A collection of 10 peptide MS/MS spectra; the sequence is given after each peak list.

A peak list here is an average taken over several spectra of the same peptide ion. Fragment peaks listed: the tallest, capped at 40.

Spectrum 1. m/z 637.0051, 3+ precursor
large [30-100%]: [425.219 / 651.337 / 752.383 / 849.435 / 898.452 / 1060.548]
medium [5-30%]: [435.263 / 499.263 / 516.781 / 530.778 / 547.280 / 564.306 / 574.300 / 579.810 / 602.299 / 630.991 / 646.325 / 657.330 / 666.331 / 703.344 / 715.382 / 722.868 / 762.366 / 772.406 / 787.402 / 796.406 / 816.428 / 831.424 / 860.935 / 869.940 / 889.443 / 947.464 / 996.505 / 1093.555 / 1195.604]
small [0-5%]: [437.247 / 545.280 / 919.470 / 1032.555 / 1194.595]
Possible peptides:
1) IGFFLHTPFPTSELFR	99%
Chemical formula: C94H133N21O22
Residues the ladder does not order: L14-R16
Annotation:
* 425.22 = y7²⁺
* 435.26 = y3
* 499.26 = FLHT internal
* 530.78 = b9²⁺
* 545.28 = FFLH internal
* 547.28 = y9²⁺
* 564.31 = y4
* 630.99 = parent-H2O³⁺
* 651.34 = y5
* 657.33 = y11-H2O²⁺
* 666.33 = y11²⁺
* 715.38 = b6
* 722.87 = y12²⁺
* 752.38 = y6
* 787.40 = y13-H2O²⁺
* 796.41 = y13²⁺
* 816.43 = b7
* 831.42 = y7-H2O
* 849.44 = y7
* 860.94 = y14-H2O²⁺
* 869.94 = y14²⁺
* 889.44 = y15-H2O²⁺
* 898.45 = y15²⁺
* 996.51 = y8
* 1032.56 = a9
* 1060.55 = b9
* 1093.56 = y9
* 1194.60 = y10
* 1195.60 = y10+i

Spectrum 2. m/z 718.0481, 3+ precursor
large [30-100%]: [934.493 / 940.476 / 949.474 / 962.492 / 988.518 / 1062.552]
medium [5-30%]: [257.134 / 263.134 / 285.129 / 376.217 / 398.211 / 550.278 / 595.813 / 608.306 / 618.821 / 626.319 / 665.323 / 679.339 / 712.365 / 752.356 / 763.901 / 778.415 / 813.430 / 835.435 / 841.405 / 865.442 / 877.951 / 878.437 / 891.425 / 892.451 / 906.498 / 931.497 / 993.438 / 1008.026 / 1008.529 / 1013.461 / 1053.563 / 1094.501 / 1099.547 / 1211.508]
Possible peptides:
1) HFLEVSGAVIHPLSYQQAR	99%
Chemical formula: C98H150N28O27
Residues the ladder does not order: S6-A8, Y15-R19
Annotation:
* 257.13 = a2
* 285.13 = b2
* 398.21 = b3
* 550.28 = y9²⁺
* 595.81 = b11²⁺
* 608.31 = b5-H2O
* 626.32 = b5
* 665.32 = y5
* 712.37 = parent-NH3³⁺
* 752.36 = y6
* 763.90 = y14²⁺
* 813.43 = y15²⁺
* 841.41 = b8
* 865.44 = y7
* 877.95 = y16²⁺
* 934.49 = y17²⁺
* 940.48 = b9
* 962.49 = y8
* 1008.03 = y18²⁺
* 1008.53 = y18²⁺+i
* 1053.56 = b10
* 1099.55 = y9

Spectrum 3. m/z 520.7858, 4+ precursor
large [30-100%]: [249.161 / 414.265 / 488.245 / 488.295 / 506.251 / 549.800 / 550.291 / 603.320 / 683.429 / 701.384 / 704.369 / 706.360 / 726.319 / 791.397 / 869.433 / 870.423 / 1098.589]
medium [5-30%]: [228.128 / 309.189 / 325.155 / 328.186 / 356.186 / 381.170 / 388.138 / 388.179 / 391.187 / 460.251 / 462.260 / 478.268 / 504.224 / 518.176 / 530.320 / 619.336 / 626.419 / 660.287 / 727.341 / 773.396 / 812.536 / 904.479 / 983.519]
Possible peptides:
1) KFETLSYLPPLSTDDLLK	99%
Chemical formula: C97H154N20O30
Residues the ladder does not order: K1-T4, D15-K18
Annotation:
* 388.18 = b3-NH3
* 488.25 = b4-H2O
* 488.30 = y4
* 506.25 = b4
* 549.80 = y10²⁺
* 603.32 = y5
* 619.34 = b5
* 704.37 = y6
* 706.36 = b6
* 773.40 = y7-H2O
* 791.40 = y7
* 869.43 = b7
* 870.42 = b7+i
* 904.48 = y8
* 983.52 = y9-H2O
* 1098.59 = y10

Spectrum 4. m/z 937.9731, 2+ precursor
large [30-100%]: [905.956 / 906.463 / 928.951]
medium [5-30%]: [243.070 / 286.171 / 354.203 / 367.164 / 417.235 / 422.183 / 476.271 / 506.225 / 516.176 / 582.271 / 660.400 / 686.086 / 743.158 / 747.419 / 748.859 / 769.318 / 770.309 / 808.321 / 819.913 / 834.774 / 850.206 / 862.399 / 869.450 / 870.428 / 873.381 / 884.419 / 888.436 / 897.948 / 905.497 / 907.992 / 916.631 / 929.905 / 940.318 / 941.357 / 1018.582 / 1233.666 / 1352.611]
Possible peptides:
1) HTQQM[Oxidation]QSISASLASLTR	99%
Chemical formula: C76H131N25O28S
Residues the ladder does not order: T2-Q3, Q4-M5, S9-A10, L12-A13, S14-R17
Annotation:
* 367.16 = b3
* 476.27 = y4
* 660.40 = y6
* 747.42 = y7
* 770.31 = b6
* 869.45 = y16²⁺
* 888.44 = y9-NH3
* 905.50 = y9
* 905.96 = parent-CH4SO²⁺
* 906.46 = parent-CH4SO²⁺+i
* 928.95 = parent-H2O²⁺
* 1018.58 = y10
* 1233.67 = y12

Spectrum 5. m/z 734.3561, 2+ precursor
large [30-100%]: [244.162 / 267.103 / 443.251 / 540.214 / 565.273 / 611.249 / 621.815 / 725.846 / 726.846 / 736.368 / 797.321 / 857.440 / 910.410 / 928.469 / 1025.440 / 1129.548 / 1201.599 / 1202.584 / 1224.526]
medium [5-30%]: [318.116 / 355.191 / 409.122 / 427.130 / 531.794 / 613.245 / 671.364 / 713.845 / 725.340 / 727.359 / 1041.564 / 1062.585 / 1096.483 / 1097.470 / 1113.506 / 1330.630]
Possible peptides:
1) HEC[Carbamidomethyl]LAWLDAQPK	99%
Chemical formula: C65H98N18O19S
Residues the ladder does not order: P11-K12
Annotation:
* 244.16 = y2
* 267.10 = b2
* 355.19 = y3-NH3
* 409.12 = b3-H2O
* 427.13 = b3
* 443.25 = y4
* 540.21 = b4
* 611.25 = b5
* 671.36 = y6
* 725.34 = parent-H2O²⁺
* 725.85 = parent-NH3²⁺
* 797.32 = b6
* 857.44 = y7
* 910.41 = b7
* 928.47 = y8
* 1025.44 = b8
* 1041.56 = y9
* 1096.48 = b9
* 1097.47 = b9+i
* 1201.60 = y10
* 1202.58 = y10+i
* 1224.53 = b10
* 1330.63 = y11

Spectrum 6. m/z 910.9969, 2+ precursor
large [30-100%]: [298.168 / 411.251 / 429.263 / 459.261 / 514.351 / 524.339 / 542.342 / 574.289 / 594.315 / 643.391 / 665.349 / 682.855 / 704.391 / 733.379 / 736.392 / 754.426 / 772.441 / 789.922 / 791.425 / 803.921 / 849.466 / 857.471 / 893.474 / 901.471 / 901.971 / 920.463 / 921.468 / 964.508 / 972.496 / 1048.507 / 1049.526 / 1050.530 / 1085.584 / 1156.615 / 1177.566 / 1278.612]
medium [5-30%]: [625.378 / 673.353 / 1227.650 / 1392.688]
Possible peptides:
1) LELTHAALDALVDAAAAR	99%
Chemical formula: C79H133N23O26
Residues the ladder does not order: L1-E2, A10-L11, A14-R18
Annotation:
* 459.26 = y5
* 574.29 = y6
* 594.32 = b5
* 665.35 = b6
* 673.35 = y7
* 682.86 = y14²⁺
* 733.38 = y15²⁺
* 736.39 = b7
* 789.92 = y16²⁺
* 849.47 = b8
* 857.47 = y9
* 901.97 = parent-H2O²⁺
* 972.50 = y10
* 1085.58 = y11
* 1156.62 = y12
* 1227.65 = y13

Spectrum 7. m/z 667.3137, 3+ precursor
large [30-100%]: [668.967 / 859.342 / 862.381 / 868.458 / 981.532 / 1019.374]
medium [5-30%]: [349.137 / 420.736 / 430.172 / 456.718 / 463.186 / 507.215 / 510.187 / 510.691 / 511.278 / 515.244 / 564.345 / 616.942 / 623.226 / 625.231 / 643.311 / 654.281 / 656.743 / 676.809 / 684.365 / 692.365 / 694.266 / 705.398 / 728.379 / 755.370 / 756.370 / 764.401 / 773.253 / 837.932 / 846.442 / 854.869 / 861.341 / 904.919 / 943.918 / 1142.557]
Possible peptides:
1) IYLNHNLLC[Carbamidomethyl]PNC[Carbamidomethyl]HNAF	90%
Chemical formula: C88H130N26O24S2
Residues the ladder does not order: L3-N6, P10-F16
Annotation:
* 430.17 = y7²⁺
* 510.19 = y8²⁺
* 623.23 = PNC[Carbamidomethyl]HN internal
* 694.27 = PNC[Carbamidomethyl]HNA internal
* 755.37 = b6
* 859.34 = y7
* 862.38 = y14²⁺
* 868.46 = b7
* 943.92 = y15²⁺
* 981.53 = b8
* 1019.37 = y8

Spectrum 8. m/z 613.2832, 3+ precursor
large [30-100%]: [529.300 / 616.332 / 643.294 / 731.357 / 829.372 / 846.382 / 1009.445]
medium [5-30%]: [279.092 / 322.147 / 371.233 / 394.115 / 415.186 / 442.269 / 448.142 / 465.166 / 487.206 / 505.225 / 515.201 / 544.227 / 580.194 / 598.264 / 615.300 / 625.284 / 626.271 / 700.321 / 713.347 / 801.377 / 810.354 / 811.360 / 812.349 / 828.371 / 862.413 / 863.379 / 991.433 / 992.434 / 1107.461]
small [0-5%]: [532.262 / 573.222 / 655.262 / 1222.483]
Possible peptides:
1) KQDN[Deamidated]GVWYDDSSAPVR	90%
2) KQ[Deamidated]DNGVWYDDSSAPVR	5%
These differ only in where the modification sits.
Chemical formula: C79H116N22O29
Residues the ladder does not order: K1-N4, P14-R16
Annotation for the leading candidate:
* 279.09 = YD internal
* 322.15 = b6²⁺
* 371.23 = y3
* 394.12 = YDD internal
* 415.19 = b7²⁺
* 442.27 = y4
* 465.17 = WYD internal
* 487.21 = b4
* 505.23 = y9²⁺
* 529.30 = y5
* 544.23 = b5
* 580.19 = WYDD internal
* 598.26 = y10²⁺
* 615.30 = a6
* 616.33 = y6
* 625.28 = b6-H2O
* 626.27 = b6-NH3
* 643.29 = b6
* 655.26 = b11²⁺
* 713.35 = y7-H2O
* 731.36 = y7
* 801.38 = a7
* 811.36 = b7-H2O
* 812.35 = b7-NH3
* 828.37 = y8-H2O
* 829.37 = b7
* 846.38 = y8
* 991.43 = y9-H2O
* 992.43 = b8
* 1009.45 = y9
* 1107.46 = b9
* 1222.48 = b10

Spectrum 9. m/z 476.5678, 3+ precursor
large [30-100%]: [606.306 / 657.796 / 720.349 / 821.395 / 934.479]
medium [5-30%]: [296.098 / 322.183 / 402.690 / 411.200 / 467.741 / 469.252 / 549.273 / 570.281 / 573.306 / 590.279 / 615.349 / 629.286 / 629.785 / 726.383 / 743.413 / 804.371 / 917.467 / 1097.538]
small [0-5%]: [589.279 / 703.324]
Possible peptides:
1) LGC[Carbamidomethyl]YITNHFFR	99%
Chemical formula: C66H94N18O16S
Residues the ladder does not order: F10-R11
Annotation:
* 322.18 = y2
* 402.69 = y6-NH3²⁺
* 411.20 = y6²⁺
* 467.74 = y7²⁺
* 469.25 = y3
* 549.27 = y8²⁺
* 606.31 = y4
* 629.29 = y9²⁺
* 629.79 = y9²⁺+i
* 657.80 = y10²⁺
* 703.32 = y5-NH3
* 720.35 = y5
* 821.40 = y6
* 934.48 = y7
* 1097.54 = y8

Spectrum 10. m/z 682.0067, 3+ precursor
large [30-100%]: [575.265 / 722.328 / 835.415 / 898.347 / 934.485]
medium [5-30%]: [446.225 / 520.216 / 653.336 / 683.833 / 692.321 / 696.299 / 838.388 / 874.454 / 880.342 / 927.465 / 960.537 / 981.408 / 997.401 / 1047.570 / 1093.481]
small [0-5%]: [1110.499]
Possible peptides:
1) LC[Carbamidomethyl]YTSASDVLVLFEAAER	90%
Chemical formula: C90H142N22O30S
Residues the ladder does not order: L1-A6, S7-D8, A15-R18
Annotation:
* 446.23 = y4
* 520.22 = b4-H2O
* 575.27 = y5
* 696.30 = b6
* 722.33 = y6
* 835.42 = y7
* 880.34 = b8-H2O
* 898.35 = b8
* 934.49 = y8
* 997.40 = b9
* 1047.57 = y9
* 1110.50 = b10

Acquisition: The sample was taken from Zea mays. Frag. method: CID.